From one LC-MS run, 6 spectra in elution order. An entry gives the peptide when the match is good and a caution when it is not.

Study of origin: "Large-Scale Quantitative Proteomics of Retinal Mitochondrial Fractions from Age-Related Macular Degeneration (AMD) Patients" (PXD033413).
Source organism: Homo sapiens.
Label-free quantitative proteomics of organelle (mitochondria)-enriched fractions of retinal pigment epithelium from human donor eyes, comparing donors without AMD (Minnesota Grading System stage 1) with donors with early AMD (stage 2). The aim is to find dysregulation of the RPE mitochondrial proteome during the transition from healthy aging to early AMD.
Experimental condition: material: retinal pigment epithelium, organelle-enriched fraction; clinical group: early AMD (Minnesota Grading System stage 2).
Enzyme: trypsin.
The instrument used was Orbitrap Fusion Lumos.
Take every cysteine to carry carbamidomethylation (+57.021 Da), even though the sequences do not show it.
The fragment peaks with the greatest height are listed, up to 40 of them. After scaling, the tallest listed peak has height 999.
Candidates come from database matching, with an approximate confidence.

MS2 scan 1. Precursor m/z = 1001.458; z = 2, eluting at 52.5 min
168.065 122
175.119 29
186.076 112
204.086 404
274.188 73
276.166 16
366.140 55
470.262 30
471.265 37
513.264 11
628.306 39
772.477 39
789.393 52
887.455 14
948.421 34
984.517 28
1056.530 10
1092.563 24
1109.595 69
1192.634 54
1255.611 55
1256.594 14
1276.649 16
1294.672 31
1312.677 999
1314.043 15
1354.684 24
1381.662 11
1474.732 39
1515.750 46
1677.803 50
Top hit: GSLSYLN[Glycan:HexNAc2Hex3]VTR
Estimated confidence: 0.90
Precursor neutral mass: 2000.901 Da
Fragment annotation: 175.119 y1 | 276.166 y2 | 471.265 y4-H2O | 168.065 oxonium HexNAc-2H2O | 186.076 oxonium HexNAc-H2O | 204.086 oxonium HexNAc | 366.140 oxonium HexHexNAc | 1109.595 Y0 | 1312.677 Y1 | 1515.750 Y2 | 1677.803 Y3

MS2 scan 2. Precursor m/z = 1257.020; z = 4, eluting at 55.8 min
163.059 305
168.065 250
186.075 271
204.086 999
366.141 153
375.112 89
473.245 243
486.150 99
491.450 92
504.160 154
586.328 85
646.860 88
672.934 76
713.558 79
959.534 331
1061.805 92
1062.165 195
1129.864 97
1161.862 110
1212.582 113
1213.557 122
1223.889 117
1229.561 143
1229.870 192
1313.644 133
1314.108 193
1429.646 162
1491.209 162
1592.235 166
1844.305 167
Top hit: unidentified
Precursor neutral mass: 5024.051 Da

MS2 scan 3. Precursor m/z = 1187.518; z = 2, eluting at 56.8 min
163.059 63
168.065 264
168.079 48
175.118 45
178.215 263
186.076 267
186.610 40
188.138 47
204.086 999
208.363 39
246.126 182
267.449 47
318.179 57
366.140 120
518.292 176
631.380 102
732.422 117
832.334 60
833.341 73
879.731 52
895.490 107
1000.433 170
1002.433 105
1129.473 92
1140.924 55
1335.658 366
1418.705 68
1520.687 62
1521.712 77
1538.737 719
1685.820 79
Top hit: YYNYTLSINGK, glycosylated (about 1038 Da of glycan, composition uncertain)
Estimated confidence: 0.90
Precursor neutral mass: 2373.021 Da
Fragment annotation: 318.179 y3 | 518.292 y5 | 631.380 y6 | 732.422 y7 | 895.490 y8 | 168.065 oxonium HexNAc-2H2O | 186.076 oxonium HexNAc-H2O | 204.086 oxonium HexNAc | 366.140 oxonium HexHexNAc | 1335.658 Y0 | 1538.737 Y1

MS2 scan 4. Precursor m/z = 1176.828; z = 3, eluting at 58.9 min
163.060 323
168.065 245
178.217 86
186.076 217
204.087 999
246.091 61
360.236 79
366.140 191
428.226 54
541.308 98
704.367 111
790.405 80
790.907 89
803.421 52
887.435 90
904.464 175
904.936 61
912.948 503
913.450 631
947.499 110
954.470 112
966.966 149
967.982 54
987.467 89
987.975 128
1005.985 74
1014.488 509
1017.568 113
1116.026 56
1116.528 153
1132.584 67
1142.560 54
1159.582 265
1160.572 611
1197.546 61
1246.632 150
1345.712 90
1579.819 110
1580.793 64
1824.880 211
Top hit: N[Glycan:HexNAc2Hex8]MSFVNDLTVTQDGRK as its M+1 isotope
Estimated confidence: 0.90
Precursor neutral mass: 3527.462 Da (M+1 peak)
Fragment annotation: 360.236 y3 | 704.367 y6 | 1017.568 y9 | 1132.584 y10 | 1246.632 y11 | 1345.712 y12 | 1579.819 y14 | 790.405 y14(2+) | 246.091 b2 | 168.065 oxonium HexNAc-2H2O | 186.076 oxonium HexNAc-H2O | 204.087 oxonium HexNAc | 366.140 oxonium HexHexNAc | 912.948 Y0(2+) | 1014.488 Y1(2+) | 1116.026 Y2(2+) | 1824.880 Y0 | 790.907 y14(2+) iso1 | 913.450 Y0(2+) iso1 | 1116.528 Y2(2+) iso1

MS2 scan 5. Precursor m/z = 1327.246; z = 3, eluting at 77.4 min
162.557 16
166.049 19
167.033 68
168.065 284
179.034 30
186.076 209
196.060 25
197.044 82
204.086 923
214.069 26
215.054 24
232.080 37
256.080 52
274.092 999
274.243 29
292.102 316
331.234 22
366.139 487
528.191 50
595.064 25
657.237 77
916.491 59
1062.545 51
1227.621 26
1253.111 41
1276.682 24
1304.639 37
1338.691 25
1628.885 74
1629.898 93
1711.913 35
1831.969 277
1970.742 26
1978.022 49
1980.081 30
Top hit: not identified
Precursor neutral mass: 3978.716 Da

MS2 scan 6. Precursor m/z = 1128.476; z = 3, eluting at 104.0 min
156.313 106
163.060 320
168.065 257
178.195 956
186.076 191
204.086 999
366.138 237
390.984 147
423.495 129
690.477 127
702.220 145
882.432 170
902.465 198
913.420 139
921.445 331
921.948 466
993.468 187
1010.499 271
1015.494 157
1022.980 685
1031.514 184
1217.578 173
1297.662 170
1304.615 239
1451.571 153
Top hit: TPMTN[Glycan:HexNAc2Hex7]SSIQFLDNAFR as its M+1 isotope
Estimated confidence: 0.90
Precursor neutral mass: 3382.406 Da (M+1 peak)
Fragment annotation: 882.432 y7 | 1010.499 y8 | 1297.662 y11 | 993.468 y8-NH3 | 168.065 oxonium HexNAc-2H2O | 186.076 oxonium HexNAc-H2O | 204.086 oxonium HexNAc | 366.138 oxonium HexHexNAc | 921.445 Y0(2+) | 1022.980 Y1(2+) | 921.948 Y0(2+) iso1